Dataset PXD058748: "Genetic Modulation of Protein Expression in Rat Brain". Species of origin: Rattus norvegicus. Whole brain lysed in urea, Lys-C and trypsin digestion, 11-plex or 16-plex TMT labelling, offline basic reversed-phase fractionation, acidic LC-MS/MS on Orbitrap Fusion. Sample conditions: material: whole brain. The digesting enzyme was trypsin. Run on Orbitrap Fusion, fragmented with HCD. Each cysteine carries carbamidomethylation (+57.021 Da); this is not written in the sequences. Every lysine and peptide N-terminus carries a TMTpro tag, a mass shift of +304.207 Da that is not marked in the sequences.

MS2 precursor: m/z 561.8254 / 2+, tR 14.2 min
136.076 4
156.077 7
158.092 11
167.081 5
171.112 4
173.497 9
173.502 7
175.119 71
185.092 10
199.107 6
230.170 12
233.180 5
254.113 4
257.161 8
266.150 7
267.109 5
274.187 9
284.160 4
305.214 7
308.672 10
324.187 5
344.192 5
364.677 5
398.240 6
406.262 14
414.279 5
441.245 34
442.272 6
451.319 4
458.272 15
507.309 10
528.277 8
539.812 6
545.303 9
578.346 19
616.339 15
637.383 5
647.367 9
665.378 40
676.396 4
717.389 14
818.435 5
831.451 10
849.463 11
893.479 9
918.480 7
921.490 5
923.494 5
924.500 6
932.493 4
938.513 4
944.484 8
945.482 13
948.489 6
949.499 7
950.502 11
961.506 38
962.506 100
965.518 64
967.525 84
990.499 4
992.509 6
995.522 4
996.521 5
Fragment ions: {"y1": 175.119, "y2": 274.187, "y4": 458.272, "y5": 545.303, "y6": 616.339, "y6^2": 308.672, "y7": 717.389, "b1": 406.262, "b2": 507.309, "b3": 578.346, "b4": 665.378, "b6": 849.463, "y1-NH3": 158.092, "y2-NH3": 257.161, "y3-NH3": 344.192, "y4-NH3": 441.245, "y5-NH3": 528.277, "b4-H2O": 647.367, "b6-H2O": 831.451, "a4": 637.383, "internal-PSV-H2O": 266.150, "internal-PSV": 284.160, "whole tag": 305.214}
Candidate: TTASPSVR
Probability: 0.99
Alternative assignments: none
Calculated mass: 1121.6365 Da; Precursor mass error: -0.2 ppm; Explained intensity: 40%; Bond coverage: 6 of 7; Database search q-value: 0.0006; Observed mass: 1121.636 Da; Stretches of unproven order: P5-S6